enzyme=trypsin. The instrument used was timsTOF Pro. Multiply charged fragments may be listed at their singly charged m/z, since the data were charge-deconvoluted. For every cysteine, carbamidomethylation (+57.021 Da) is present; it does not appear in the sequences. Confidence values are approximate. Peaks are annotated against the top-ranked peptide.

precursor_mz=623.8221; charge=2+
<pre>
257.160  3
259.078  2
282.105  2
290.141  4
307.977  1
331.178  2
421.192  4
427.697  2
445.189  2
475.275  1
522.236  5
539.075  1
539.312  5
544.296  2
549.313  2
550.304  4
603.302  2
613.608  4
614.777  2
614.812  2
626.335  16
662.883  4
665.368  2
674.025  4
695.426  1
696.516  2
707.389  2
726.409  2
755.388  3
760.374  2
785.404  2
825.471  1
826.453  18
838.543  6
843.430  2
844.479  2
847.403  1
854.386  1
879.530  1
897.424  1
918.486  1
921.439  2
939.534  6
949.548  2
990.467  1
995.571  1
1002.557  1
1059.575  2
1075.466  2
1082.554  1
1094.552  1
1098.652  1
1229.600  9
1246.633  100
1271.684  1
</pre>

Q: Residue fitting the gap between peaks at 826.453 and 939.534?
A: Subtraction gives 113.081, which matches the residue mass of leucine or isoleucine (L/I) (113.084).

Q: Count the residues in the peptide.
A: It contains 10 residues.

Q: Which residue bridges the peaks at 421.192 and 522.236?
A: A gap of 101.044 fits threonine (T), residue mass 101.048.

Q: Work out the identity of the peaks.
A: 539.312 (y4), 626.335 (y5 +S), 826.453 (y7 +TV), 939.534 (y8 +I), 421.192 (b3 +FCI), 522.236 (b4 +T), 707.389 (y6-H2O), 1082.554 (y9-NH3), 603.302 (b5-H2O), 614.812 (precursor-H2O++), 1246.633 (precursor)

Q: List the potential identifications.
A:
1. FCITVSHLNR (confidence 0.99)

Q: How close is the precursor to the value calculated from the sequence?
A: The calculated m/z equals 623.8217; accordingly, the error equals +0.7 ppm.